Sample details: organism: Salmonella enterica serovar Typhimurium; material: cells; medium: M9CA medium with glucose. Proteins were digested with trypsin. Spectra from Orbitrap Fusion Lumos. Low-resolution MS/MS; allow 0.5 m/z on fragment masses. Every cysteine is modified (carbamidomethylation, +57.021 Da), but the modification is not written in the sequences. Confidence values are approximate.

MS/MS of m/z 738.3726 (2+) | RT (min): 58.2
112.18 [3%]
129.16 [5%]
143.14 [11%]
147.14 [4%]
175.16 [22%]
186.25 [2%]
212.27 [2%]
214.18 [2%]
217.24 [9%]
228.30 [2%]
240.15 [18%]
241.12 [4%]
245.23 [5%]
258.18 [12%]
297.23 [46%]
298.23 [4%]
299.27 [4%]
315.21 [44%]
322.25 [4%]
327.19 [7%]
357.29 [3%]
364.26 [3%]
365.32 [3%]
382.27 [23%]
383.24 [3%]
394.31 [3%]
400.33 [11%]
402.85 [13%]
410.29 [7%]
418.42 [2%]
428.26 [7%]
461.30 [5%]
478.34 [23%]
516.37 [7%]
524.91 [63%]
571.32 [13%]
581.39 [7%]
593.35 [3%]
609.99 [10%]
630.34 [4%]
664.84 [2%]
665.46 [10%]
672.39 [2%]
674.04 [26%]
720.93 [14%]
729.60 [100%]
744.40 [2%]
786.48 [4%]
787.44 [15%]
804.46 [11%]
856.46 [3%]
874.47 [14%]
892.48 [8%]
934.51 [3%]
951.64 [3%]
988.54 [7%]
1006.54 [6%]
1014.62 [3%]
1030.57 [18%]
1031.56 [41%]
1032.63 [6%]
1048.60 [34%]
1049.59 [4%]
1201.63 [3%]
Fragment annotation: y1 (175.16), b2-18 (240.15), b2 (258.18), b3-18 (297.23), b3 (315.21), a4 (400.33), y6^2 (402.85), b4-18 (410.29), b4 (428.26), y3-17 (461.30), y3 (478.34), y8^2 (524.91), y9^2 (581.39), y4 (593.35), y10^2 (609.99), b6 (672.39), y11^2 (674.04), p-18^2 (729.60), y6-18 (786.48), y6-17 (787.44), y6 (804.46), y7-17 (934.51), y7 (951.64), y8-18 (1030.57), y8-17 (1031.56), y8-17 M+1 (1032.63), y8 (1048.60), y8 M+1 (1049.59), y10-17 (1201.63)
Best hit: EQGIPFPNDFRR, high
Mods: none
Molecular formula: C66H98N20O19
Monoisotopic mass: 1474.7317 Da
Explained intensity: 74%
Bonds covered: 9 of 11
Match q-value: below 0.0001
Order not shown by the fragments: P7-N8, F10-R11